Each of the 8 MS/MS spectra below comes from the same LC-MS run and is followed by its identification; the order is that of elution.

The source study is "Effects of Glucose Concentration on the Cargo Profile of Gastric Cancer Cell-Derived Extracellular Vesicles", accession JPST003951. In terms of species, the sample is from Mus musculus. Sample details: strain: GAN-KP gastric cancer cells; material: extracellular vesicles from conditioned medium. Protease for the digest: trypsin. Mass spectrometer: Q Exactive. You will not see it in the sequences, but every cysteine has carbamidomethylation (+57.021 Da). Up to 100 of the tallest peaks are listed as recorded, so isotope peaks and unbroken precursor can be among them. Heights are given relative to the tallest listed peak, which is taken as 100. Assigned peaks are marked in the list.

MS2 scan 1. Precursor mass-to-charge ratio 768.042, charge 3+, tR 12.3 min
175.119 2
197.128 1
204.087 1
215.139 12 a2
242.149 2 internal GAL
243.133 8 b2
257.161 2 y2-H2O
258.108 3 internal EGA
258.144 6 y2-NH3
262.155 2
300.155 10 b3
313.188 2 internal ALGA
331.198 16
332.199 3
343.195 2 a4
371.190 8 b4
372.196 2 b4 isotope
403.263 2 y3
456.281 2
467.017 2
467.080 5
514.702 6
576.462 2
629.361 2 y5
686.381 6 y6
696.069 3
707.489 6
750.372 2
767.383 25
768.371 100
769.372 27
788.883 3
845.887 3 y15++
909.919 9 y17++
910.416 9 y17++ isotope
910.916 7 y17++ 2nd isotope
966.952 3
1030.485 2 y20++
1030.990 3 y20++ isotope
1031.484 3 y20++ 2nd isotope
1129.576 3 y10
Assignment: LEGALGADTTEDGEEKGPEKQK, probability 90%
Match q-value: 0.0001

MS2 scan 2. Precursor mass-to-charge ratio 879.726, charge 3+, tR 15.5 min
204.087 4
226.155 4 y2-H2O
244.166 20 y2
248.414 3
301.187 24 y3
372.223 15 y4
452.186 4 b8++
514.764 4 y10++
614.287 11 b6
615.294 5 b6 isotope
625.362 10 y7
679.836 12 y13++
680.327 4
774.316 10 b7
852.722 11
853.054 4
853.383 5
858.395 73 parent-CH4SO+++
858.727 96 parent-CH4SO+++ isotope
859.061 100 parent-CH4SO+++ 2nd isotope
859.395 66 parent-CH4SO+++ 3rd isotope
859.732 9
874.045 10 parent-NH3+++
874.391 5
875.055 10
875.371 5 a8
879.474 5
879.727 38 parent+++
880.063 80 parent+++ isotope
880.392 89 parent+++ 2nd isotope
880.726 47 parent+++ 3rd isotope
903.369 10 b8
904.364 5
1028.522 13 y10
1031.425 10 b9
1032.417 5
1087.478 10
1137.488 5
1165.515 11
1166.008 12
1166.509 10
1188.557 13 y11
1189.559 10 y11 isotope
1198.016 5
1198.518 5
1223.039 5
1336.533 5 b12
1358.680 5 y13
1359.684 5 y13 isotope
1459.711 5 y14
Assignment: GAVRDDCEQM[+15.9949]TGLCSCRPGVAGPK, probability 99%
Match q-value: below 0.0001

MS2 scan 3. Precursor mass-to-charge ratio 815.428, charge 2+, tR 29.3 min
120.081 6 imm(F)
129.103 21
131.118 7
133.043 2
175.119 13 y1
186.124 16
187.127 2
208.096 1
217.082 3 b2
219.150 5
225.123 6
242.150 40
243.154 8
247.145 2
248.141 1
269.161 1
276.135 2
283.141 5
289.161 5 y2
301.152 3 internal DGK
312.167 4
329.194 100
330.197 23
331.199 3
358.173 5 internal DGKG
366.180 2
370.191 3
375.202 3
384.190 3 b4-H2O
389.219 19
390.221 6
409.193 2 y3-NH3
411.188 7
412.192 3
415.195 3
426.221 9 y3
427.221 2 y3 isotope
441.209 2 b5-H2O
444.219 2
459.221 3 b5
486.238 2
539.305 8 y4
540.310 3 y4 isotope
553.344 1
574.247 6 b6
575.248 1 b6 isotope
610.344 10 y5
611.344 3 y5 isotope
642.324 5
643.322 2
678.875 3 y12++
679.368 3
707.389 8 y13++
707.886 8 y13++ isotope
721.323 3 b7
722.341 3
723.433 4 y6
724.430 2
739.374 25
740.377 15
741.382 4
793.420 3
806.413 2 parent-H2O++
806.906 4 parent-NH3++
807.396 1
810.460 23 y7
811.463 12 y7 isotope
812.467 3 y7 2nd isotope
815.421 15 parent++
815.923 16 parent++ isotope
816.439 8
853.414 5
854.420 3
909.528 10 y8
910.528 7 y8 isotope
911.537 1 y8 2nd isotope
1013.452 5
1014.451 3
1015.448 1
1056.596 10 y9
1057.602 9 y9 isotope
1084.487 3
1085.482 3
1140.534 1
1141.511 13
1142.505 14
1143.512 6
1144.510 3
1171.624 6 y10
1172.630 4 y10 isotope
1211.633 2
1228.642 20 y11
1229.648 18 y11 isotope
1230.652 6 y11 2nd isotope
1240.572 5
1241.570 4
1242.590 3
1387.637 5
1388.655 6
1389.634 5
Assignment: TDGKGDFVSLALHNR, probability 99%
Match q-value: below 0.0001

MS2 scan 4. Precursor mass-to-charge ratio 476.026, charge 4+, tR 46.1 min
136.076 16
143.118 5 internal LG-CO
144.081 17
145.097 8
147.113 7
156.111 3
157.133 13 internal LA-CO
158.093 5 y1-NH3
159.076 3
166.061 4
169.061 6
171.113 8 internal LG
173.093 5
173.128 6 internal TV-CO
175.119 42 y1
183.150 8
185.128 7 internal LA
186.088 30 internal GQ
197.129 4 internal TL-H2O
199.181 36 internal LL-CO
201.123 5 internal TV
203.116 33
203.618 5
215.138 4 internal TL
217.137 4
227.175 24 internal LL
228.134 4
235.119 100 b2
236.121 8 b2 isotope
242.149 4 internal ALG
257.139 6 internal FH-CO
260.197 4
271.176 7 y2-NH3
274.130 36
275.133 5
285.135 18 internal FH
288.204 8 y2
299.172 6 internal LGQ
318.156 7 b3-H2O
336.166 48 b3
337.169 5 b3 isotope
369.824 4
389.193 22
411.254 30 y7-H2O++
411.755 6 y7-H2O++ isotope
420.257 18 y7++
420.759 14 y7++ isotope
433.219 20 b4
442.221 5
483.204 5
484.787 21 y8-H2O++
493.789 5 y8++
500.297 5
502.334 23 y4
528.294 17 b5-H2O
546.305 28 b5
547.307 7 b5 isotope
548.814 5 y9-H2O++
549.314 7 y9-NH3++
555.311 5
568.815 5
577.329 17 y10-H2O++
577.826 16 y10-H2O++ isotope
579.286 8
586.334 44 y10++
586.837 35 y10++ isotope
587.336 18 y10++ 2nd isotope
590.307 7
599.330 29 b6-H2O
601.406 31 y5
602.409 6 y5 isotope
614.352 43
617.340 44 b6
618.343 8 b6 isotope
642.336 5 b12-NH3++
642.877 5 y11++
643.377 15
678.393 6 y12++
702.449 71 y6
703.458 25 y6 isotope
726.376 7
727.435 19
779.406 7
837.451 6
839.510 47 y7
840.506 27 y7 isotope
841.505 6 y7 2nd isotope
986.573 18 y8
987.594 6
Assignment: HPTPLALGQFHTVTLLR, probability 99%
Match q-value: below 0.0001

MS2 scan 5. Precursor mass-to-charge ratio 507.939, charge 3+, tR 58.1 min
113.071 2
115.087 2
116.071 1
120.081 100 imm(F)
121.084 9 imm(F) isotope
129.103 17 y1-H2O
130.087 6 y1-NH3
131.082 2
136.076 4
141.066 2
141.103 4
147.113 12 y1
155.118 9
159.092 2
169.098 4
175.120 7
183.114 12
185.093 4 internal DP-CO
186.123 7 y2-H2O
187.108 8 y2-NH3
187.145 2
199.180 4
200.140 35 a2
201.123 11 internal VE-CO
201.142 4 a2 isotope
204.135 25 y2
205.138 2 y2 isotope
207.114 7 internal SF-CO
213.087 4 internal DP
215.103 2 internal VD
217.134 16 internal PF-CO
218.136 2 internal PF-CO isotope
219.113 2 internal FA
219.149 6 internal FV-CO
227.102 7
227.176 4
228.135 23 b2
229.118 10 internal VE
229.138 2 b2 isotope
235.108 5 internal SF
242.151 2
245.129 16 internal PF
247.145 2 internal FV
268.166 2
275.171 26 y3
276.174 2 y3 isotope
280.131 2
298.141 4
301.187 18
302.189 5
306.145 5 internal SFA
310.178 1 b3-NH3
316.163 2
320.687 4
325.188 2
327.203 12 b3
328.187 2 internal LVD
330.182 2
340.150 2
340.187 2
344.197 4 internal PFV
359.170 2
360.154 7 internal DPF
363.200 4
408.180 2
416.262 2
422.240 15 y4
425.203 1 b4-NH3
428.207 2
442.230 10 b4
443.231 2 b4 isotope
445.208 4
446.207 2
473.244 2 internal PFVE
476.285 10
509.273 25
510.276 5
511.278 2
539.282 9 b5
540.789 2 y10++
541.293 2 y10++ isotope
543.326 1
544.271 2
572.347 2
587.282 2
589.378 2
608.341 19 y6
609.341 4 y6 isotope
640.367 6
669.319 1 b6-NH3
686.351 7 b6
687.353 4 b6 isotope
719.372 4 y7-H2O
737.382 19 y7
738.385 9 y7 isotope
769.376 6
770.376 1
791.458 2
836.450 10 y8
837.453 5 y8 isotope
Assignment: NLVDPFVEVSFAGK, probability 99%
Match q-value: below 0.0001

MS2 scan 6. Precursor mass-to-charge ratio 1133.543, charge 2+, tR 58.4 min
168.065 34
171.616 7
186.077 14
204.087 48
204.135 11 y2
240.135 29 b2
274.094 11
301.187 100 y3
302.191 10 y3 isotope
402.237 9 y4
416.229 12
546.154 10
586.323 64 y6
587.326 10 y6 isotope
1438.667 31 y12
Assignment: [-17.0265]-QKGFLDGVYSFEYYPSTPGK, probability 90%
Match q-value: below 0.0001

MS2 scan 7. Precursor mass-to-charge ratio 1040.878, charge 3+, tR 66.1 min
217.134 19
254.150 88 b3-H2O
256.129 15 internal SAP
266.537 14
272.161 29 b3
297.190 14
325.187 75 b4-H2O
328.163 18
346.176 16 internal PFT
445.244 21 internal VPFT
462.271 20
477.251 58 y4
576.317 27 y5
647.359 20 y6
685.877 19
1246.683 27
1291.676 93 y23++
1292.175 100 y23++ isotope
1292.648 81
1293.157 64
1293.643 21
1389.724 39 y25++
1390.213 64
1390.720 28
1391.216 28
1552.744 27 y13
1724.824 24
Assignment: LASAPVPFTVLSLTGNPCKEDYLAVCGLK, probability 90%
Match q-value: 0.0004

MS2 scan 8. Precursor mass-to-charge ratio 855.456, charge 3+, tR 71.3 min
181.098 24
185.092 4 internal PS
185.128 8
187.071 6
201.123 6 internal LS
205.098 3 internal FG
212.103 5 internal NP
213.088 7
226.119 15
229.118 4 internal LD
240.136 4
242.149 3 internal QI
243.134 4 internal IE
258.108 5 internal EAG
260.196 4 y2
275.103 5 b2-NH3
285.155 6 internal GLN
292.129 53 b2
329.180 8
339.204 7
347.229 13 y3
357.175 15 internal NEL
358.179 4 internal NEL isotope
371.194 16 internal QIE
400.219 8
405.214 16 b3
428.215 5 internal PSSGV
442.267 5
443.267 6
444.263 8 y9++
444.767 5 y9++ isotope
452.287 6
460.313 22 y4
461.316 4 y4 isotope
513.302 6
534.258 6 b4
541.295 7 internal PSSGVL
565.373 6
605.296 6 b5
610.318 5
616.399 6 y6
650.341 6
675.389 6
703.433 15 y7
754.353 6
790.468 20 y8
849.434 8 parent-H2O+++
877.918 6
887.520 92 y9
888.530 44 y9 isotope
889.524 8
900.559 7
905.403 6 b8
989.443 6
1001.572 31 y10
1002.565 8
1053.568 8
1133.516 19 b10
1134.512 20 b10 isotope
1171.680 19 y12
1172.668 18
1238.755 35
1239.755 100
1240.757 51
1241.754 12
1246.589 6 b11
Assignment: YQIEAGNELDLFGLNPSSGVLSLK, probability 90%
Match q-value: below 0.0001